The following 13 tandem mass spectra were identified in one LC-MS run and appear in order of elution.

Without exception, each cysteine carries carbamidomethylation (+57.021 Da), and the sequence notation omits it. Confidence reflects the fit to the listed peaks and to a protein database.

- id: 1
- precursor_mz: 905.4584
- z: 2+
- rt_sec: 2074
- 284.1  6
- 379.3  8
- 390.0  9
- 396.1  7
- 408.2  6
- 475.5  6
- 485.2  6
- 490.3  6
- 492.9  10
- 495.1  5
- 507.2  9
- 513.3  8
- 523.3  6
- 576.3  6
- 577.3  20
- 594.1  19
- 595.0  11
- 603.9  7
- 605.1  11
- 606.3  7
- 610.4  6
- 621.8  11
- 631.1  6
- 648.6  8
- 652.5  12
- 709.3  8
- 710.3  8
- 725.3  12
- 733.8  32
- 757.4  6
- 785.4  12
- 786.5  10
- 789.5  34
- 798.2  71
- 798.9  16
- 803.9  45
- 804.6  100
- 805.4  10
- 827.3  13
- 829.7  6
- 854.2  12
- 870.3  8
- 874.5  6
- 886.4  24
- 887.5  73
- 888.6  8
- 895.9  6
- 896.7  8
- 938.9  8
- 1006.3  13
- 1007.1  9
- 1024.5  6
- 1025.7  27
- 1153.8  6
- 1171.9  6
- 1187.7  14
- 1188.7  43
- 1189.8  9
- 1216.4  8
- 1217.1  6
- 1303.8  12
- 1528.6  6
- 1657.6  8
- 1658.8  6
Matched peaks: 804.6 -> y7, 1025.7 -> y9 +SK[+6.0201], 513.3 -> y9(2+), 1188.7 -> y10 +Y, 1303.8 -> y11 +D, 652.5 -> y11(2+), 733.8 -> y12(2+) +Y, 798.2 -> y13(2+) +E, 507.2 -> b4, 785.4 -> b6 +DY, 1006.3 -> b8 +SK[+6.0201], 1216.4 -> b10 +PI, 576.3 -> y5-H2O, 577.3 -> y5-NH3, 789.5 -> y13-H2O(2+), 854.2 -> b7-H2O, 757.4 -> a6, 594.1 -> y5 or a5, 896.7 -> prec-H2O(2+), 805.4 -> y7 isotope, 1189.8 -> y10 isotope
Sequence: VDEYDYSK[+6.0201]PIQGQQK[+6.0201], 99%

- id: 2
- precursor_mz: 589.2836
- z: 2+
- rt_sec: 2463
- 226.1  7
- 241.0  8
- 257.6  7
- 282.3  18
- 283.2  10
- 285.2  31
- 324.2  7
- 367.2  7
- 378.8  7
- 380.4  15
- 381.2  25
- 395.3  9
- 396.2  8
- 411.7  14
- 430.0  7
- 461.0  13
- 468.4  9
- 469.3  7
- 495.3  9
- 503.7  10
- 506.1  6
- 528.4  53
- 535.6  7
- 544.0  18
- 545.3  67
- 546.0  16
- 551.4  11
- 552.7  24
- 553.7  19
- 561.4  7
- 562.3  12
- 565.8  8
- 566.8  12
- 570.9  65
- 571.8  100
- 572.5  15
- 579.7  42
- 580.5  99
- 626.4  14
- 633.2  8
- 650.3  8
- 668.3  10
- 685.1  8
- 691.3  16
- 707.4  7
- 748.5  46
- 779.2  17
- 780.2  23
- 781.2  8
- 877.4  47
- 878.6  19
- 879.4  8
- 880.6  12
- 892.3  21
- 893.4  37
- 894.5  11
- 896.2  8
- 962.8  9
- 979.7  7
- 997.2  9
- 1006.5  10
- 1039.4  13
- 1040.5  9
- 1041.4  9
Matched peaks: 282.3 -> y2 +TR[+6.0201], 381.2 -> y3 +V, 528.4 -> y4 +F, 691.3 -> y5 +Y, 748.5 -> y6 +G, 877.4 -> y7 +E, 1006.5 -> y8 +E, 503.7 -> y8(2+), 430.0 -> b4, 650.3 -> b6 +GY, 896.2 -> b8 +FV, 633.2 -> b6-NH3, 779.2 -> b7-H2O, 780.2 -> b7-NH3, 580.5 -> prec-H2O(2+), 781.2 -> b7-NH3 isotope, 878.6 -> y7 isotope
Sequence: GNEEGYFVTR[+6.0201], 99%

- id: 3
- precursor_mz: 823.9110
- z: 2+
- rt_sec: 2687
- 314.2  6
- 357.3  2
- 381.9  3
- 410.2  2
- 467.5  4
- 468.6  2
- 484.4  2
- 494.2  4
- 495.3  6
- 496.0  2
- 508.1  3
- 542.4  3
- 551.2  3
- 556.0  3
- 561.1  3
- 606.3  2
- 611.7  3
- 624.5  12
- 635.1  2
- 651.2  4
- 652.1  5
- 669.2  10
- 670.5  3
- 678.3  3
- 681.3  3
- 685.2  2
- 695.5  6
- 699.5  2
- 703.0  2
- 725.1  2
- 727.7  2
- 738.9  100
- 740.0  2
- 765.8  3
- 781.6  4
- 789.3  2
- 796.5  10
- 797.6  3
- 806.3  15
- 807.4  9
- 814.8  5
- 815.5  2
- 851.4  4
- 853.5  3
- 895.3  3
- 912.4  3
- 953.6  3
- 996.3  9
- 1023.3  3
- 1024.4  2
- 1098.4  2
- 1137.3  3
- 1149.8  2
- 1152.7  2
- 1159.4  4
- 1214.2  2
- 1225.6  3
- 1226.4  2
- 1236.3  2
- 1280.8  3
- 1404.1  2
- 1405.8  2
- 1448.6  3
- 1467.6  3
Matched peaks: 495.3 -> y4, 624.5 -> y5 +E, 695.5 -> y6 +A, 796.5 -> y7 +T, 996.3 -> y9 +TV, 1159.4 -> y10 +Y, 738.9 -> y13(2+) +PGY, 651.2 -> b6, 851.4 -> b8 +TV, 606.3 -> y5-H2O, 678.3 -> y6-NH3, 1448.6 -> b14-H2O, 797.6 -> y7 isotope
Sequence: VAPGYYTVTAEQDAR[+6.0201], 99%

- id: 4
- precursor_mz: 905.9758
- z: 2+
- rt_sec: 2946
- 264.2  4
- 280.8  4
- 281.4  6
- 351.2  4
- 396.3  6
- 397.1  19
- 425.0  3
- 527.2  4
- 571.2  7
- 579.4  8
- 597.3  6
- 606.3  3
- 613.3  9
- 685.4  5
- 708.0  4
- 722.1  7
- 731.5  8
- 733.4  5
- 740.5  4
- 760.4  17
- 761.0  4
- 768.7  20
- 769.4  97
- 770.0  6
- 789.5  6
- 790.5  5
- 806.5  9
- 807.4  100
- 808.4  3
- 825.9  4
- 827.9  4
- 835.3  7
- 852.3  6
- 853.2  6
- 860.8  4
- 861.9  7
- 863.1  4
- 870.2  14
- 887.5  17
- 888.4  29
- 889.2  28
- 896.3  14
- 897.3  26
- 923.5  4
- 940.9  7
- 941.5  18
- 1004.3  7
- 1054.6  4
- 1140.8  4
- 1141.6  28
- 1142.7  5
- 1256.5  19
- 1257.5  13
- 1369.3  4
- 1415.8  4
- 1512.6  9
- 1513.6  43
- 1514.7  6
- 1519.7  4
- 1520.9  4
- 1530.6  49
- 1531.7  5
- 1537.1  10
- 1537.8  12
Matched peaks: 281.4 -> y2 +QK[+6.0201], 396.3 -> y3 +D, 807.4 -> y7, 941.5 -> y8 +K[+6.0201], 1054.6 -> y9 +L, 1141.6 -> y10 +S, 571.2 -> y10(2+), 1256.5 -> y11 +D, 685.4 -> y12(2+) +L, 1537.8 -> y14 +PA, 769.4 -> y14(2+), 825.9 -> y15(2+) +I, 870.2 -> b8, 1415.8 -> b13, 1530.6 -> b14 +D, 264.2 -> y2-NH3, 923.5 -> y8-H2O, 1519.7 -> y14-H2O, 760.4 -> y14-H2O(2+), 852.3 -> b8-H2O, 1512.6 -> b14-H2O, 1513.6 -> b14-NH3, 527.2 -> a5, 808.4 -> y7 isotope, 1142.7 -> y10 isotope, 1257.5 -> y11 isotope, 1514.7 -> b14-NH3 isotope, 1531.7 -> b14 isotope
Sequence: CIPALDSLK[+6.0201]PANEDQK[+6.0201], 99%

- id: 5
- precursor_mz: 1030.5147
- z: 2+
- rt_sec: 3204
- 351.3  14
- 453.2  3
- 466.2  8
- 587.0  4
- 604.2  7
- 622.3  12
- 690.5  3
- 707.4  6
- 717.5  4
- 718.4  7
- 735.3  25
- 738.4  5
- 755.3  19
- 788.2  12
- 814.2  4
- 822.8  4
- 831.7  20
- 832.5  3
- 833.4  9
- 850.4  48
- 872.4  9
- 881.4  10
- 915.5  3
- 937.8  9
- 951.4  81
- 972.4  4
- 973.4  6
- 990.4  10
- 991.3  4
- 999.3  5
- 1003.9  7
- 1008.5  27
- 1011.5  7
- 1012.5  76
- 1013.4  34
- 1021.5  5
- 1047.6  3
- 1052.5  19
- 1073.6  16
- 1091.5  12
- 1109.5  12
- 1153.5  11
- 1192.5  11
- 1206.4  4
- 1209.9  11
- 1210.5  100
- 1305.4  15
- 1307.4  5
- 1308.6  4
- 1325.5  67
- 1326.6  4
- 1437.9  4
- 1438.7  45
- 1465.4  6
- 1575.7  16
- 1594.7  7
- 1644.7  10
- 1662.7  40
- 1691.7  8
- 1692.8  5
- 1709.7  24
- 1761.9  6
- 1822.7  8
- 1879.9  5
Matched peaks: 351.3 -> y3 +IGR[+6.0201], 466.2 -> y4 +D, 755.3 -> y6 +CE, 951.4 -> y8 +PV, 1052.5 -> y9 +T, 1153.5 -> y10 +T, 1210.5 -> y11 +G, 1325.5 -> y12 +D, 1438.7 -> y13 +L, 1575.7 -> y14 +H, 788.2 -> y14(2+), 1662.7 -> y15 +S, 831.7 -> y15(2+), 1761.9 -> y16 +V, 881.4 -> y16(2+), 937.8 -> y17(2+) +L, 973.4 -> y18(2+) +A, 622.3 -> b6, 735.3 -> b7 +L, 850.4 -> b8 +D, 1008.5 -> b10 +GT, 1109.5 -> b11 +T, 1206.4 -> b12 +P, 1594.7 -> b15 +VCE, 1709.7 -> b16 +D, 1822.7 -> b17 +I, 1879.9 -> b18 +G, 738.4 -> y6-NH3, 1192.5 -> y11-H2O, 1644.7 -> y15-H2O, 822.8 -> y15-H2O(2+), 872.4 -> y16-H2O(2+), 604.2 -> b6-H2O, 717.5 -> b7-H2O, 718.4 -> b7-NH3, 833.4 -> b8-NH3, 990.4 -> b10-H2O, 1091.5 -> b11-H2O, 1691.7 -> b16-H2O, 707.4 -> a7, 1021.5 -> prec-H2O(2+), 991.3 -> b10-H2O isotope, 1326.6 -> y12 isotope
Sequence: NALVSHLDGTTPVCEDIGR[+6.0201], 99%

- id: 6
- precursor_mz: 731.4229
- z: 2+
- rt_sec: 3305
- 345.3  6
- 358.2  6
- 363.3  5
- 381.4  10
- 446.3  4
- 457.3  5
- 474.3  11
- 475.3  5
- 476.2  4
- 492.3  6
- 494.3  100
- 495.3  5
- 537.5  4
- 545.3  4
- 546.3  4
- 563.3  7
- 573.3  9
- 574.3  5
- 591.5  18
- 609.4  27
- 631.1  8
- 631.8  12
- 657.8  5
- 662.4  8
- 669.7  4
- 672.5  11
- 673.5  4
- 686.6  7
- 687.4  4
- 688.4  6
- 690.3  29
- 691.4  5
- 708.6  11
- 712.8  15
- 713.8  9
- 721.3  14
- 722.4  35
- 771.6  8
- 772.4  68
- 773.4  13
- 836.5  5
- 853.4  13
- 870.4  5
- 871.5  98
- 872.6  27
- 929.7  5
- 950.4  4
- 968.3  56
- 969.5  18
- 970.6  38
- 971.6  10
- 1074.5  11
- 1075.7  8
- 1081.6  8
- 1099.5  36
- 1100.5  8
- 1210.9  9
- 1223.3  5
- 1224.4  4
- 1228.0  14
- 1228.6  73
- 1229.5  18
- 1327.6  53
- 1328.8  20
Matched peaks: 381.4 -> y3 +SIR[+6.0201], 494.3 -> y4 +L, 609.4 -> y5 +D, 772.4 -> y6 +Y, 871.5 -> y7 +V, 970.6 -> y8 +V, 1099.5 -> y9 +E, 1228.6 -> y10 +E, 1327.6 -> y11 +V, 492.3 -> b4, 690.3 -> b6 +VV, 853.4 -> b7 +Y, 968.3 -> b8 +D, 345.3 -> b3-H2O, 474.3 -> b4-H2O, 573.3 -> b5-H2O, 836.5 -> b7-NH3, 950.4 -> b8-H2O, 563.3 -> a5, 662.4 -> a6, 591.5 -> b5 or y5-H2O, 722.4 -> prec-H2O(2+), 495.3 -> y4 isotope, 691.4 -> b6 isotope, 773.4 -> y6 isotope, 872.6 -> y7 isotope, 969.5 -> b8 isotope, 971.6 -> y8 isotope, 1100.5 -> y9 isotope, 1229.5 -> y10 isotope, 1328.8 -> y11 isotope
Sequence: K[+6.0201]VEEVVYDLSIR[+6.0201], 99%

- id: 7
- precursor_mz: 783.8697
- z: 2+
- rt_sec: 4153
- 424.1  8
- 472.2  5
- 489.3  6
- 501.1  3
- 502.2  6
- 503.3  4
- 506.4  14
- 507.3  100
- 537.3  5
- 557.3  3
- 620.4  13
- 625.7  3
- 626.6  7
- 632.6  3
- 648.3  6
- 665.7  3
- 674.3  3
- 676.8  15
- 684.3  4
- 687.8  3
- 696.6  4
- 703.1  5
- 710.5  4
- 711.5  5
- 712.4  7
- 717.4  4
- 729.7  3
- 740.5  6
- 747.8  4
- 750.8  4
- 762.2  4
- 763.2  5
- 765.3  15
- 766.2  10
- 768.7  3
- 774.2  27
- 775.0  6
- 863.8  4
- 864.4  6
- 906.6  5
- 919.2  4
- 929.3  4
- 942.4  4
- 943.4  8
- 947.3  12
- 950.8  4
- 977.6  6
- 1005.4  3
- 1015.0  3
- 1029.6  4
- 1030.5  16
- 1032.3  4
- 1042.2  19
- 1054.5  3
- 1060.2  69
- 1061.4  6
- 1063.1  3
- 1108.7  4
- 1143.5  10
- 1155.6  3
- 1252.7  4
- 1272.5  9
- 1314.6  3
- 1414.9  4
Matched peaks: 507.3 -> y4, 620.4 -> y5 +L, 943.4 -> y7 +CY, 472.2 -> y7(2+), 1030.5 -> y8 +S, 1143.5 -> y9 +L, 1272.5 -> y10 +E, 424.1 -> b3 +MYE, 537.3 -> b4 +L, 947.3 -> b7 +SCY, 1060.2 -> b8 +L, 489.3 -> y4-H2O, 765.3 -> y6-H2O, 929.3 -> b7-H2O, 1032.3 -> a8, 1061.4 -> b8 isotope
Sequence: MYELSCYLPQEK[+6.0201], 99%

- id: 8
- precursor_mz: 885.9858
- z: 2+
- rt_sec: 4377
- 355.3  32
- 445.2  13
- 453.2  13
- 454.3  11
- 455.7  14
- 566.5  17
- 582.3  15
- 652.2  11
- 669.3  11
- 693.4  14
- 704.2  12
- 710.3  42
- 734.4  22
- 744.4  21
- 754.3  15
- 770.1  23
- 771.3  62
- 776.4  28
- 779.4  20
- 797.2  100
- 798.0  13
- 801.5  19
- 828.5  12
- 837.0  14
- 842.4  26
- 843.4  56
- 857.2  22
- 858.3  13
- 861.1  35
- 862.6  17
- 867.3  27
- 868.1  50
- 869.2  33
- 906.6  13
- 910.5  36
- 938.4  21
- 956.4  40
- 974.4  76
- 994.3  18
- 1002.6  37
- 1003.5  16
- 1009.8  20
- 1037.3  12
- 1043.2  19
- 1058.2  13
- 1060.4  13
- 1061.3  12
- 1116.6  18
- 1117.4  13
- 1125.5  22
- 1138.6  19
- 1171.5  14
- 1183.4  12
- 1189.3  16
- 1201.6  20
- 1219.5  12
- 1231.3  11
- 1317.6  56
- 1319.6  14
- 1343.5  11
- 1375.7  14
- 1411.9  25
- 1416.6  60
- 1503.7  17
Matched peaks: 355.3 -> y3 +SDK[+6.0201], 582.3 -> y5 +QV, 710.3 -> y6 +Q, 797.2 -> y7 +S, 910.5 -> y8 +I, 455.7 -> y8(2+), 1138.6 -> y10 +EV, 1411.9 -> y13 +TTA, 974.4 -> b9, 1317.6 -> b12 +SQQ, 1416.6 -> b13 +V, 1503.7 -> b14 +S, 693.4 -> y6-NH3, 779.4 -> y7-H2O, 744.4 -> b7-H2O, 843.4 -> b8-H2O, 956.4 -> b9-H2O, 1171.5 -> b11-H2O, 734.4 -> a7, 798.0 -> y7 isotope
Sequence: VFLTTAEVISQQVSDK[+6.0201], 99%

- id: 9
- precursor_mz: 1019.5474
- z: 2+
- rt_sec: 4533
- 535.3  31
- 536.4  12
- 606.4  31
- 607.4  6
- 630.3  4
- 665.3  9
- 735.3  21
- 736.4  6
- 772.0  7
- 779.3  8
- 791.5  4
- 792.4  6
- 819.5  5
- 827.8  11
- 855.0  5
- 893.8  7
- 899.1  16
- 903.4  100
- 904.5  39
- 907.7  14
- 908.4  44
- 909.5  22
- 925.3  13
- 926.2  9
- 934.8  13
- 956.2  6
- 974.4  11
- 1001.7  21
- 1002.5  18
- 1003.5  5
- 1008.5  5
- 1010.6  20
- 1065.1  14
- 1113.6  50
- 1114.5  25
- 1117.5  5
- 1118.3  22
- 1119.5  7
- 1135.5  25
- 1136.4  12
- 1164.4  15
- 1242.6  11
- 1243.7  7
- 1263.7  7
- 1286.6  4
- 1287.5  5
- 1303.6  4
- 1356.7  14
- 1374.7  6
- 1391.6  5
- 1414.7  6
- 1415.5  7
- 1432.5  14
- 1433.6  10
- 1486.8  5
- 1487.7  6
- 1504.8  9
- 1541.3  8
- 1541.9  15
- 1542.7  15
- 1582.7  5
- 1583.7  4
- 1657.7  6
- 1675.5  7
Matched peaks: 535.3 -> y4, 606.4 -> y5 +A, 735.3 -> y6 +E, 903.4 -> y8 +PA, 1113.6 -> y10 +PL, 1242.6 -> y11 +E, 1356.7 -> y12 +N, 1541.9 -> y14 +GQ, 827.8 -> y15(2+) +L, 899.1 -> y17(2+) +AA, 925.3 -> b9, 1135.5 -> b11 +PL, 1303.6 -> b13 +PA, 1432.5 -> b14 +E, 665.3 -> b7-NH3, 779.3 -> b8-NH3, 908.4 -> b9-NH3, 1117.5 -> b11-H2O, 1286.6 -> b13-NH3, 1414.7 -> b14-H2O, 1415.5 -> b14-NH3, 1486.8 -> b15-NH3, 1582.7 -> b16-H2O, 1010.6 -> prec-H2O(2+), 607.4 -> y5 isotope, 736.4 -> y6 isotope, 904.5 -> y8 isotope, 909.5 -> b9-NH3 isotope, 926.2 -> b9 isotope, 1114.5 -> y10 isotope, 1136.4 -> b11 isotope, 1243.7 -> y11 isotope, 1433.6 -> b14 isotope, 1542.7 -> y14 isotope
Sequence: QLAALGQNEPLPAEAPWAR[+6.0201], 99%

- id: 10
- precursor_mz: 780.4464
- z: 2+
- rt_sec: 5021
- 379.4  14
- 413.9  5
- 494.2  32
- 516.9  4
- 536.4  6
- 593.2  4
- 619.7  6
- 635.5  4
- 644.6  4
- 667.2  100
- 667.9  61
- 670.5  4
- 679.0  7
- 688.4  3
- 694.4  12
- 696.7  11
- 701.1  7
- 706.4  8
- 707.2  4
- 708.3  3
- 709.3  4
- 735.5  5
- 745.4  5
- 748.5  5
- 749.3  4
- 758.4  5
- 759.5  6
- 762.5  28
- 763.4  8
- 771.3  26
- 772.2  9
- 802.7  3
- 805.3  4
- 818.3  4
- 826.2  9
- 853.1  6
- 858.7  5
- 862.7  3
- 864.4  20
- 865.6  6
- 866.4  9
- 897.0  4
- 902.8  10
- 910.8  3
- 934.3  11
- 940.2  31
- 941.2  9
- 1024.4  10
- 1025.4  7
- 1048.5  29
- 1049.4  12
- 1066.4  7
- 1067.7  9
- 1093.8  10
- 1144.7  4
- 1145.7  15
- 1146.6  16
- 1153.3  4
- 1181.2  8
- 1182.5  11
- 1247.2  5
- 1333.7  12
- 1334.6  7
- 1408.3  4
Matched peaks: 379.4 -> y3 +PEK[+6.0201], 494.2 -> y4 +D, 593.2 -> y5 +V, 694.4 -> y6 +T, 864.4 -> y8 +GL, 1024.4 -> y9 +C, 1333.7 -> y12 +PVL, 667.2 -> y12(2+), 536.4 -> b5, 866.4 -> b8 +CGL, 735.5 -> b7-H2O, 1048.5 -> b10-H2O, 771.3 -> prec-H2O(2+), 865.6 -> y8 isotope, 1025.4 -> y9 isotope, 1049.4 -> b10-H2O isotope, 1334.6 -> y12 isotope
Sequence: ILPVLCGLTVDPEK[+6.0201], 99%

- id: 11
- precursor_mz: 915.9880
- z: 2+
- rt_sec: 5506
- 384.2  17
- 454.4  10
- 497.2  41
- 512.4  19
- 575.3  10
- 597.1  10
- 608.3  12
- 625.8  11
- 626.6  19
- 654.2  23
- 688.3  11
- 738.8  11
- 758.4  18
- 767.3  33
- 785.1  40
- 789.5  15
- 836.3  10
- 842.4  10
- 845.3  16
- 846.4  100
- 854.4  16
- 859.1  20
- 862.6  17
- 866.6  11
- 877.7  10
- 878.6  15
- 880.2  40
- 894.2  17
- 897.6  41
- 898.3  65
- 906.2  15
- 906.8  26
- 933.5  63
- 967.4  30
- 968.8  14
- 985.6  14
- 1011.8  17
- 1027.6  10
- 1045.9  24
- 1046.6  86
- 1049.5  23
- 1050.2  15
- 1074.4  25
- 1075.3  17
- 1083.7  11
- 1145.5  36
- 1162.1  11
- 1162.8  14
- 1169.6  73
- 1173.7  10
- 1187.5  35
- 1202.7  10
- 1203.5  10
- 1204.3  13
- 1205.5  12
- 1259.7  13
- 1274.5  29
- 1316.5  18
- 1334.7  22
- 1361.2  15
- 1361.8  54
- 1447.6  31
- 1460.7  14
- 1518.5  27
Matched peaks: 384.2 -> y3 +ACK[+6.0201], 497.2 -> y4 +I, 789.5 -> y6 +YE, 846.4 -> y7 +G, 933.5 -> y8 +S, 1046.6 -> y9 +I, 1145.5 -> y10 +V, 1274.5 -> y11 +E, 1361.8 -> y12 +S, 1460.7 -> y13 +V, 898.3 -> b9, 985.6 -> b10 +S, 1334.7 -> b13 +GYE, 1447.6 -> b14 +I, 608.3 -> y5-H2O, 767.3 -> b8-H2O, 967.4 -> b10-H2O, 1187.5 -> b12-H2O, 906.8 -> prec-H2O(2+)
Sequence: IGLSVSEVISGYEIACK[+6.0201], 99%

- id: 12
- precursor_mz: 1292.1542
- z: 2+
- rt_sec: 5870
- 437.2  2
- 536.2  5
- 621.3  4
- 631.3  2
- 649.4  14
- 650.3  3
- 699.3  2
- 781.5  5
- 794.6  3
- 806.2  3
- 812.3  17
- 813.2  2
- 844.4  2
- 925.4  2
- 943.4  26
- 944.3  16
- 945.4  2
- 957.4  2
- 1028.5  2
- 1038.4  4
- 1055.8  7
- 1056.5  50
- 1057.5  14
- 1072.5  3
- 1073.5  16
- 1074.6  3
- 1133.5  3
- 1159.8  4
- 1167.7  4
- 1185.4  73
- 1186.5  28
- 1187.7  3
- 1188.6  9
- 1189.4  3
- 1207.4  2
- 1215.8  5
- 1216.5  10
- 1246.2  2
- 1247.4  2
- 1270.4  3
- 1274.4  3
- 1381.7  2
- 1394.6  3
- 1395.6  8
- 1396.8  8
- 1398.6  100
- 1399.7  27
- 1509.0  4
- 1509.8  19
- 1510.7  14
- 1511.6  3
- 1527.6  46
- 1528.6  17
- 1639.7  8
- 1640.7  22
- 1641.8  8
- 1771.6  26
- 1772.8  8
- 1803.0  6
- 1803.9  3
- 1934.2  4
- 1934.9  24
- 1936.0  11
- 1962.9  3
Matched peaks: 781.5 -> y6, 1073.5 -> y8 +EY, 1188.6 -> y9 +D, 1398.6 -> y11 +PI, 1527.6 -> y12 +E, 1640.7 -> y13 +I, 1771.6 -> y14 +M, 1934.9 -> y15 +Y, 437.2 -> b4, 536.2 -> b5 +V, 649.4 -> b6 +I, 812.3 -> b7 +Y, 943.4 -> b8 +M, 1056.5 -> b9 +I, 1185.4 -> b10 +E, 1395.6 -> b12 +PI, 1639.7 -> b14 +DE, 1803.0 -> b15 +Y, 1962.9 -> b16 +C, 1381.7 -> y11-NH3, 631.3 -> b6-H2O, 925.4 -> b8-H2O, 1038.4 -> b9-H2O, 1167.7 -> b10-H2O, 1028.5 -> a9, 650.3 -> b6 isotope, 813.2 -> b7 isotope, 1057.5 -> b9 isotope, 1074.6 -> y8 isotope, 1186.5 -> b10 isotope, 1189.4 -> y9 isotope, 1399.7 -> y11 isotope, 1528.6 -> y12 isotope, 1641.8 -> y13 isotope, 1772.8 -> y14 isotope, 1803.9 -> b15 isotope, 1936.0 -> y15 isotope
Sequence: HGLEVIYMIEPIDEYCVQQLK[+6.0201], 99%

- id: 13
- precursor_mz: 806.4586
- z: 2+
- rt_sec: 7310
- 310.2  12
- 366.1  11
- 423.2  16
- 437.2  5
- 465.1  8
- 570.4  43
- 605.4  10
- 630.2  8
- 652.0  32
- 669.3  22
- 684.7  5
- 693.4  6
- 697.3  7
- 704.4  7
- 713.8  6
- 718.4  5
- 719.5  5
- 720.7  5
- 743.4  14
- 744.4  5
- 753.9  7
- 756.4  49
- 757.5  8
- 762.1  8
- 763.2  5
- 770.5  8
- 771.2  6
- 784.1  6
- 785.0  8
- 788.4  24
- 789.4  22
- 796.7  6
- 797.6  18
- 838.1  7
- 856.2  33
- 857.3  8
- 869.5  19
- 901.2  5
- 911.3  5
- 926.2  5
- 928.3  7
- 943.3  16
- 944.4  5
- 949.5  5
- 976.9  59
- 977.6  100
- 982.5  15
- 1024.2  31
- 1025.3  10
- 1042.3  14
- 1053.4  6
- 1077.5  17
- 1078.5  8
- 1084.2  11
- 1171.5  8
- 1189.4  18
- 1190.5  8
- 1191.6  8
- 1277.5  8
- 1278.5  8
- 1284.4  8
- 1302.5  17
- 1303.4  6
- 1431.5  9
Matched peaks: 310.2 -> y2 +ER[+6.0201], 423.2 -> y3 +L, 570.4 -> y4 +F, 669.3 -> y5 +V, 756.4 -> y6 +S, 869.5 -> y7 +L, 982.5 -> y8 +L, 1053.4 -> y9 +A, 719.5 -> y13(2+), 630.2 -> b7, 743.4 -> b8 +L, 856.2 -> b9 +L, 943.3 -> b10 +S, 1042.3 -> b11 +V, 1189.4 -> b12 +F, 1302.5 -> b13 +L, 1431.5 -> b14 +E, 1171.5 -> b12-H2O, 797.6 -> prec-H2O(2+), 744.4 -> b8 isotope, 757.5 -> y6 isotope, 857.3 -> b9 isotope, 944.4 -> b10 isotope, 1190.5 -> b12 isotope, 1303.4 -> b13 isotope
Sequence: SSELAAALLSVFLER[+6.0201], 99%

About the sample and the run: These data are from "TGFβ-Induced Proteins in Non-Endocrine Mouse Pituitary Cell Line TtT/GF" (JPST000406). Sample organism: Mus musculus. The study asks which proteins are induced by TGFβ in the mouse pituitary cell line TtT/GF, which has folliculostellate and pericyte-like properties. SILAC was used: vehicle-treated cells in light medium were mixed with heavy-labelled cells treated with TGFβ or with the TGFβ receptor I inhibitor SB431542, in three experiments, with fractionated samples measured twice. Recorded for this sample: strain: TtT/GF; material: cultured cells; silac mix: vehicle (light) and SB431542 TGFβ receptor I inhibitor (heavy); fraction: fraction 4. The peptides result from digestion with trypsin. Mass spectrometer: LTQ Orbitrap. Fragment masses are of low resolution, good to about 0.5 m/z.